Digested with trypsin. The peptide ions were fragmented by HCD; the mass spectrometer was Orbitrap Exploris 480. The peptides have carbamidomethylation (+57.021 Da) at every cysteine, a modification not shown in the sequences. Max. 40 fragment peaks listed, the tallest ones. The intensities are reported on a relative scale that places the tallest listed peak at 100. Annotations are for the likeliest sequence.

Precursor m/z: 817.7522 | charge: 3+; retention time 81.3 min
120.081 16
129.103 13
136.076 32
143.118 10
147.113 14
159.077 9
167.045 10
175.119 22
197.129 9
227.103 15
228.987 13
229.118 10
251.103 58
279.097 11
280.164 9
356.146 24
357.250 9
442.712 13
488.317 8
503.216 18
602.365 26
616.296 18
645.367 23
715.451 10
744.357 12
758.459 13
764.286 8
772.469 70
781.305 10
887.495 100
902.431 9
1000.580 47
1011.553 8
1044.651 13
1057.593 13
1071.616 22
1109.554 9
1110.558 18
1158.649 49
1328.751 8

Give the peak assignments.
175.119: y(1)
488.317: y(4)
602.365: y(5)
715.451: y(6)
772.469: y(7)
887.495: y(8)
1000.580: y(9)
1071.616: y(10)
1158.649: y(11)
1328.751: y(13)
279.097: b(2)
781.305: b(6)
251.103: a(2)
159.077: int(TG)
227.103: int(PE)
229.118: int(ID)
356.146: int(PEE)
503.216: int(PEEF)
616.296: int(PEEFI)
744.357: int(PEEFIQ)
120.081: imm(F)
136.076: imm(Y)

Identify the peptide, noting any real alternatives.
DYPEEFIQTGISAIDGLNSLLR - confident